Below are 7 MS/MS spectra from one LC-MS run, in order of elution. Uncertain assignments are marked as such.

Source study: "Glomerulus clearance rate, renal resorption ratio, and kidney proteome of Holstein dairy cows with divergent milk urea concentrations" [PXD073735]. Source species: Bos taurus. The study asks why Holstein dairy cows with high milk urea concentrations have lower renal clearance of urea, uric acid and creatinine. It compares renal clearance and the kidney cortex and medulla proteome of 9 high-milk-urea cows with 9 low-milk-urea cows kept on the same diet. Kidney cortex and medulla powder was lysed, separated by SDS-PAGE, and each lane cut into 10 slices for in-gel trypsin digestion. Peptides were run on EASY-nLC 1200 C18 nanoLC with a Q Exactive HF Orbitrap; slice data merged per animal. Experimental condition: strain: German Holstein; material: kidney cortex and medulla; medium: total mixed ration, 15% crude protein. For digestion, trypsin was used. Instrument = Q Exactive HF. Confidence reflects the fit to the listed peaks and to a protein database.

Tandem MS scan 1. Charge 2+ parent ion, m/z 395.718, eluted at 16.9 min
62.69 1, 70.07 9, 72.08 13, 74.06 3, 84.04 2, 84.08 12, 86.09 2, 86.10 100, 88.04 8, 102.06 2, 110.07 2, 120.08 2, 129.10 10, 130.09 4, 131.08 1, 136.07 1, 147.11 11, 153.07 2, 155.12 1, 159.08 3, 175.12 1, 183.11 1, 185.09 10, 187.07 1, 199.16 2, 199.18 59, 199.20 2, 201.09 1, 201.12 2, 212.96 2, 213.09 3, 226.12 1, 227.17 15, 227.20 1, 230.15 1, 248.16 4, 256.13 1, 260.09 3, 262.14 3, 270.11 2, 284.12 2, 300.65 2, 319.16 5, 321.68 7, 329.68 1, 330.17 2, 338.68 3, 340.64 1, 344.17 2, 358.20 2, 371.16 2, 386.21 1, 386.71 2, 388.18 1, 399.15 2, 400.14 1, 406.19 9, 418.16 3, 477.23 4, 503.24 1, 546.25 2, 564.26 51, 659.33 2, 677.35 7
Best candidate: LLSASGDK - firm
Peak identities: 84.08 -> imm K-NH3 | 86.10 -> imm L/I | 88.04 -> imm D | 129.10 -> y1-H2O+ | 130.09 -> y1-NH3+ | 131.08 -> int. SA-CO | 147.11 -> y1+ | 159.08 -> int. SA | 183.11 -> int. LS-H2O | 199.18 -> a2+ | 201.12 -> int. LS | 227.17 -> b2+ | 260.09 -> int. SGD | 262.14 -> y2+ | 319.16 -> y3+ | 330.17 -> y7-H2O++ | 386.71 -> precursor-H2O++ | 388.18 -> y4-H2O+ | 406.19 -> y4+ | 477.23 -> y5+ | 546.25 -> y6-H2O+ | 564.26 -> y6+ | 659.33 -> y7-H2O+ | 677.35 -> y7+

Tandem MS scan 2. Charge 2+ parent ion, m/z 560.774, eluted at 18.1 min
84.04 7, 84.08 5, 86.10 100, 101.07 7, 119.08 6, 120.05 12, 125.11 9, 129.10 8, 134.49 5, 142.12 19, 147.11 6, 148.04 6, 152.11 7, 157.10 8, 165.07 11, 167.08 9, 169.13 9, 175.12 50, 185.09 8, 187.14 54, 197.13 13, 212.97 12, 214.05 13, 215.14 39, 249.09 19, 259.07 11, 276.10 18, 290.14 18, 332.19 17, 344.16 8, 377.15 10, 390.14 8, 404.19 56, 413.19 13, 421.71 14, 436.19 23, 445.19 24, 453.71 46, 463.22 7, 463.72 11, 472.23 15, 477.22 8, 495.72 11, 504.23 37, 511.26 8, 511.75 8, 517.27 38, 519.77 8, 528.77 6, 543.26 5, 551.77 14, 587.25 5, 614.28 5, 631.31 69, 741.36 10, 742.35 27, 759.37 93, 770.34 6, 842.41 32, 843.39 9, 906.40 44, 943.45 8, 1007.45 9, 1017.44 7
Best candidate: LTM[Oxidation]QNLNDR - tentative / ITM[Oxidation]QNLNDR - tentative
The sequence fits with Ile and with Leu.
Peak identities (top candidate): 84.04 -> imm Q-NH3 | 86.10 -> imm L/I | 101.07 -> imm Q | 175.12 -> y1+ | 187.14 -> a2+ | 197.13 -> b2-H2O+ | 215.14 -> b2+ | 249.09 -> int. TM[Oxidation] | 276.10 -> int. M[Oxidation]Q | 290.14 -> y2+ | 344.16 -> b3-H2O+ | 377.15 -> int. TM[Oxidation]Q | 390.14 -> int. M[Oxidation]QN | 404.19 -> y3+ | 421.71 -> y7-CH4SO++ | 445.19 -> y7-NH3++ | 453.71 -> y7++ | 472.23 -> y8-CH4SO++ | 495.72 -> y8-NH3++ | 504.23 -> y8++ | 517.27 -> y4+ | 528.77 -> precursor-CH4SO++ | 551.77 -> precursor-H2O++ | 587.25 -> b5-NH3+ | 631.31 -> y5+ | 741.36 -> y6-H2O+ | 742.35 -> y6-NH3+ | 759.37 -> y6+ | 842.41 -> y7-CH4SO+ | 906.40 -> y7+ | 1007.45 -> y8+

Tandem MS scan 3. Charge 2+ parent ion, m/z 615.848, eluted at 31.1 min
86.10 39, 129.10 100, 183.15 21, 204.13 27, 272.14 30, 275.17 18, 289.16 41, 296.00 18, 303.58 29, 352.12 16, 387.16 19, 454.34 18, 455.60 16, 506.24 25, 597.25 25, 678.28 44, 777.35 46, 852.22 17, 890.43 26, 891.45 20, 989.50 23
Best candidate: KLVIVGDGAC[Propionamide]GK - firm
Peak identities: 86.10 -> imm L/I | 129.10 -> y1-H2O+ | 204.13 -> y2+ | 454.34 -> b4+ | 506.24 -> y5+ | 678.28 -> y7+ | 777.35 -> y8+ | 890.43 -> y9+ | 989.50 -> y10+

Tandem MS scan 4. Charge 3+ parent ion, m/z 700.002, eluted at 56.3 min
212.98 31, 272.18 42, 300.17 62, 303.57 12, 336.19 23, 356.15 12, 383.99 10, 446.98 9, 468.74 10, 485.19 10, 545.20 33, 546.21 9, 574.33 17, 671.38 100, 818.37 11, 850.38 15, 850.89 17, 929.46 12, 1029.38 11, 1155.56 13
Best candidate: WIVPGGGM[Oxidation]EPEEEPGTAAVR - good
Peak identities: 272.18 -> a2+ | 300.17 -> b2+ | 336.19 -> y7++ | 356.15 -> int. EPE | 485.19 -> int. EPEE | 545.20 -> int. PGGGM[Oxidation]E | 574.33 -> y6+ | 671.38 -> y7+ | 850.38 -> y17++ | 850.89 -> y17++ isotope | 929.46 -> y9+ | 1155.56 -> y11+

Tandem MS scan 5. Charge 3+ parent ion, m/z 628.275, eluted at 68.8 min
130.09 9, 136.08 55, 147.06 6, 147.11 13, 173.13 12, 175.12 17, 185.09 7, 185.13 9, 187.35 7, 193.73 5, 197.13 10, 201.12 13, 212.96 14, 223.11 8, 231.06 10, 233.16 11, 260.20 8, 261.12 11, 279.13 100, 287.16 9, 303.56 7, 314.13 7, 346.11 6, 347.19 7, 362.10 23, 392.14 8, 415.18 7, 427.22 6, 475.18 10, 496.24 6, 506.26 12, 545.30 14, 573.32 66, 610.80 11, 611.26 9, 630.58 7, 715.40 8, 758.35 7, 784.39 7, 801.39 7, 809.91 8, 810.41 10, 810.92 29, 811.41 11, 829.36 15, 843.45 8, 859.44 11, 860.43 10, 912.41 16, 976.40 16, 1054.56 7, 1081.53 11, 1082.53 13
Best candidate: DDMIFEDC[Propionamide]GNVPSELK - good
Peak identities: 130.09 -> y1-NH3+ | 147.11 -> y1+ | 231.06 -> b2+ | 260.20 -> y2+ | 287.16 -> y5++ | 314.13 -> int. PSE | 346.11 -> int. C[Propionamide]GN | 362.10 -> b3+ | 392.14 -> int. FED | 475.18 -> b4+ | 573.32 -> y5+ | 843.45 -> y8+

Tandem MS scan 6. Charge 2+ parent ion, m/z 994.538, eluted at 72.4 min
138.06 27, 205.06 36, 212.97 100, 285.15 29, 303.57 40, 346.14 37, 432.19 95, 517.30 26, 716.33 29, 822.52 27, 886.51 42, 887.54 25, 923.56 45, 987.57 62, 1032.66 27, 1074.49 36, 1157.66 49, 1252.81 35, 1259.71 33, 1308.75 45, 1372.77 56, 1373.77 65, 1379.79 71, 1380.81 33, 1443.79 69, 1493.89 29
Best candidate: NLGM[Oxidation]IAGGTGITPM[Oxidation]LQLIR - good
Peak identities: 285.15 -> b3+ | 346.14 -> int. TPM[Oxidation] | 432.19 -> b4+ | 822.52 -> y7-CH4SO+ | 886.51 -> y7+ | 923.56 -> y8-CH4SO+ | 987.57 -> y8+ | 1157.66 -> y10+ | 1372.77 -> y13+ | 1373.77 -> y13+ isotope | 1443.79 -> y14+

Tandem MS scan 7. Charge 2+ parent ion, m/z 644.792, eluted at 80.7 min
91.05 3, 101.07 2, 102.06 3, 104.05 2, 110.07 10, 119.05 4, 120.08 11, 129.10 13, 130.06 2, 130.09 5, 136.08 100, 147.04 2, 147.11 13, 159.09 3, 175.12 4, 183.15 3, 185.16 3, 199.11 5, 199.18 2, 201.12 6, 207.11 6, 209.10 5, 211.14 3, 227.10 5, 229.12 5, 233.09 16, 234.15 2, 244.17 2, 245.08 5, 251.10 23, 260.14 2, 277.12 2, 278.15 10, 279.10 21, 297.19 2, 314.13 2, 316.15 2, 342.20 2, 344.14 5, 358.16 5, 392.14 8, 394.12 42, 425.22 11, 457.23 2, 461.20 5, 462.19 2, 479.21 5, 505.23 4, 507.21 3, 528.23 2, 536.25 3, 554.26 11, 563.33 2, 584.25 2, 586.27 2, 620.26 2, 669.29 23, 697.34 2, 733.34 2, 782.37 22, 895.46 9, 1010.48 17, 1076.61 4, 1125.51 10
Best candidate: YDDLIDEFMK - firm
Peak identities: 102.06 -> imm E | 104.05 -> imm M | 120.08 -> imm F | 129.10 -> y1-H2O+ | 130.09 -> y1-NH3+ | 136.08 -> imm Y | 147.11 -> y1+ | 201.12 -> int. DL-CO | 229.12 -> int. DL | 245.08 -> int. DE | 251.10 -> a2+ | 260.14 -> y2-H2O+ | 277.12 -> int. EF | 278.15 -> y2+ | 279.10 -> b2+ | 342.20 -> int. DLI | 344.14 -> int. DDL | 358.16 -> int. IDE | 392.14 -> int. DEF | 394.12 -> b3+ | 425.22 -> y3+ | 457.23 -> int. DDLI | 505.23 -> int. IDEF | 536.25 -> y4-H2O+ | 554.26 -> y4+ | 669.29 -> y5+ | 782.37 -> y6+ | 895.46 -> y7+ | 1010.48 -> y8+ | 1125.51 -> y9+